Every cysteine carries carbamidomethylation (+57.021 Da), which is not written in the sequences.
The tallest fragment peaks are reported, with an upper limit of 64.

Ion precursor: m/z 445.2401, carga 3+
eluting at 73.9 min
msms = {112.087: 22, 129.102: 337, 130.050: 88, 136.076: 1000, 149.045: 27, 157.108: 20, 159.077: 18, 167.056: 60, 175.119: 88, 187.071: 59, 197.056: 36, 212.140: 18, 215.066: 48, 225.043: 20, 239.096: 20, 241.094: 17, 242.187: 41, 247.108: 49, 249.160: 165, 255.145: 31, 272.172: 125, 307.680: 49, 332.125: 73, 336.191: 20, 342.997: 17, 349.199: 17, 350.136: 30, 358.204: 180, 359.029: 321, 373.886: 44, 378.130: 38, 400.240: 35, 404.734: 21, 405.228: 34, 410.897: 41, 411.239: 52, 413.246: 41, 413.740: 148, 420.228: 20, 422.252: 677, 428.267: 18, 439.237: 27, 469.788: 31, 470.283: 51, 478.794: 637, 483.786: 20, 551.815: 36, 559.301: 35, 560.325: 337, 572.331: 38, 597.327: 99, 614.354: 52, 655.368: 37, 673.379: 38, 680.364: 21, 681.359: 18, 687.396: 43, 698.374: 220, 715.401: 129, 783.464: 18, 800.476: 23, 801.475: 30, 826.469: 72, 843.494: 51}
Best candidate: [Formyl]-GEYIKTWRPR (high)
PTMs: formylation on the N-terminus; Chemical formula: C61H92N18O16; Calculated mass: 1332.6939 Da; Share of listed intensity explained: 72%; Bonds covered: 7 of 9; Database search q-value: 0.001; Measured neutral mass: 1332.698 Da
Interpreted peaks: 112.09 is immonium R-NH3, 136.08 is immonium Y, 157.11 is y1-H2O+, 175.12 is y1+, 187.07 is a2+, 197.06 is b2-H2O+, 215.07 is b2+, 242.19 is int. IK, 255.15 is y2-NH3+, 272.17 is y2+, 307.68 is y4++, 349.20 is y5-H2O++, 350.14 is a3+, 358.20 is y5++, 373.89 is y8+++, 378.13 is b3+, 413.25 is y6-H2O++, 413.74 is y6-NH3++, 422.25 is y6++, 439.24 is parent-H2O+++, 469.79 is y7-H2O++, 470.28 is y7-NH3++, 478.79 is y7++, 551.82 is y8-NH3++, 560.33 is y8++, 572.33 is int. KTWR, 597.33 is y4-NH3+, 614.35 is y4+, 698.37 is y5-NH3+, 715.40 is y5+, 826.47 is y6-NH3+, 843.49 is y6+

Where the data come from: The sample material stems from Homo sapiens. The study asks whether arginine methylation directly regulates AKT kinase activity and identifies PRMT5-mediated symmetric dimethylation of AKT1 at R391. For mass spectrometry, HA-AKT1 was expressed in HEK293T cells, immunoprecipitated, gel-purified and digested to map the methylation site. Recorded for this sample: strain: HEK293T; material: cells; genotype: HA-AKT1 overexpression; time: 48 h post transfection; extract: HA immunoprecipitation, AKT1 gel band. The peptides result from digestion with trypsin. MS instrument: Orbitrap Fusion Lumos | fragmentation: HCD.